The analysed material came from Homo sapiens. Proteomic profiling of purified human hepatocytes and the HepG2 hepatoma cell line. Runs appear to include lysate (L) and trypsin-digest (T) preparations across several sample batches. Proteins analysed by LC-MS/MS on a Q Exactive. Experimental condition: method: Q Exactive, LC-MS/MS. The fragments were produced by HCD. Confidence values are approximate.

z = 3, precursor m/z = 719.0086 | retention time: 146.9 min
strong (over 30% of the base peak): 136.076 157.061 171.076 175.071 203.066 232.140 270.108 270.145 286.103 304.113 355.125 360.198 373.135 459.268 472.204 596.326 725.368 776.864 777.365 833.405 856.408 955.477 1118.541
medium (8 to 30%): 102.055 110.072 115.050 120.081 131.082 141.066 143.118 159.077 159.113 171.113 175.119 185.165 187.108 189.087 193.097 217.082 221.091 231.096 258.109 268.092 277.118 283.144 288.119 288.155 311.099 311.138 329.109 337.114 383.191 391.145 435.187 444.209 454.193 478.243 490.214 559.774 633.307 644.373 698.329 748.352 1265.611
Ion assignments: Imm-E at 102.06, Imm-H at 110.07, Imm-F at 120.08, int. GT-CO at 131.08, Imm-Y at 136.08, int. GT-H2O at 141.07, int. IG-CO at 143.12, int. GT at 159.08, int. SV-CO at 159.11, int. TS-H2O at 171.08, int. IG at 171.11, a2 at 175.07, y1 at 175.12, int. SV at 187.11, int. TS at 189.09, b2 at 203.07, int. DT at 217.08, int. TE at 231.10, y2 at 232.14, int. GTE-H2O at 270.11, int. TSV-H2O at 270.15, int. EF at 277.12, int. FY-CO at 283.14, b3-H2O at 286.10, int. GTE at 288.12, int. TSV at 288.16, b3 at 304.11, int. FY at 311.14, y3 at 360.20, b4-H2O at 373.14, b4 at 391.15, int. GTEF at 435.19, y4 at 459.27, b5-H2O at 472.20, y8(2+) at 478.24, b5 at 490.21, y9(2+) at 559.77, y5 at 596.33, y10(2+) at 633.31, y6 at 725.37, y12(2+) at 748.35, y13(2+) at 776.86, y13(2+)+i at 777.37, y14(2+) at 833.41, y7 at 856.41, y8 at 955.48, y9 at 1118.54, y10 at 1265.61
Possible sequences:
  SDTSVIGTEFYVMEHVQGR (firm, 99%)
Modifications: none | Molecular formula: C93H143N25O32S | Monoisotopic mass: 2154.0052 Da | Cleavages seen: 16 of 18 | Species: Homo sapiens | Neutral mass: 2154.004 Da